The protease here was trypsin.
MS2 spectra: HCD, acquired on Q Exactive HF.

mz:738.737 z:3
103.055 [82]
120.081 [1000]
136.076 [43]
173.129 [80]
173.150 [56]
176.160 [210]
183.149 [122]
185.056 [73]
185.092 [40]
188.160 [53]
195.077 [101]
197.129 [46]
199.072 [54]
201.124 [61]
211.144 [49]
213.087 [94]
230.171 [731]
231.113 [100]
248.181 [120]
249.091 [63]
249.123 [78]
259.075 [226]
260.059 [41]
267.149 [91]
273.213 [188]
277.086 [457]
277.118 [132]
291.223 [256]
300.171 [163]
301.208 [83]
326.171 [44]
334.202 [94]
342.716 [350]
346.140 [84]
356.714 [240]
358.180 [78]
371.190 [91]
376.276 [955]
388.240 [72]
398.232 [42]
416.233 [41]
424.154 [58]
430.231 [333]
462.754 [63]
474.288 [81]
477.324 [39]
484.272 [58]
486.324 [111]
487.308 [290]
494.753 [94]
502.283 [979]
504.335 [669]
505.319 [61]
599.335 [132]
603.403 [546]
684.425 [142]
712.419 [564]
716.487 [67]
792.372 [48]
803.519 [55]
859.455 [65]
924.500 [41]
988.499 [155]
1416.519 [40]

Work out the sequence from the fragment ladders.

The precursor appears at m/z 738.737 with charge 3+; its neutral mass is 2213.189 Da.

The y series is read from the C-terminus and starts from water plus a proton (19.018):
y1 376.276: +357.258 = K(+229.16)
y2 504.335: +128.059 = Q
y3 603.403: +99.068 = V
y4 716.487: +113.084 = L/I
y5 803.519: +87.032 = S
MH+ minus the last y ion: 1410.68 = an unresolved gap

b ladder as read from the N-terminus, with a proton (1.007) as the base:
b1 301.208: +300.201 = A with the terminal +229.16
b2 388.240: +87.032 = S
b3 502.283: +114.043 = N
b4 599.335: +97.052 = P
b5 712.419: +113.084 = L/I
b6 859.455: +147.036 = M(+15.99)
b7 988.499: +129.044 = E

Across the two ladders, b 988.499 to the complement of y 803.519: 423.19 = an unresolved gap

Putting the steps together: (tmt)-ASNPLM(ox)E(423.19 Da)SLVQK(tmt). This is not a full sequence. Mass does not tell L from I, so L stands for either.

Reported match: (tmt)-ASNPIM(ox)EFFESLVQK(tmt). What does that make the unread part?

FFE accounts for the 423.19 gap (calc. 423.179).
Calculated mass 2213.181 Da; observed 2213.189 Da.

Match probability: 0.99
Assignments: 120.081 = imm. F; 173.129 = internal SL-CO; 183.149 = internal PI-CO; 201.124 = internal SL; 211.144 = internal PI; 230.171 = whole tag; 249.091 = internal M(ox)E-CO; 249.123 = internal EF-CO; 259.075 = internal M(ox)E-H2O; 273.213 = a1; 277.086 = internal M(ox)E; 277.118 = internal EF; 301.208 = b1; 358.180 = internal PIM(ox); 376.276 = y1; 388.240 = b2; 424.154 = internal M(ox)EF; 474.288 = a3; 484.272 = b3-H2O; 486.324 = y2-H2O; 487.308 = y2-NH3; 502.283 = b3; 504.335 = y2; 599.335 = b4; 603.403 = y3; 684.425 = a5; 712.419 = b5; 716.487 = y4; 803.519 = y5; 859.455 = b6; 924.500 = b7-CH4SO; 988.499 = b7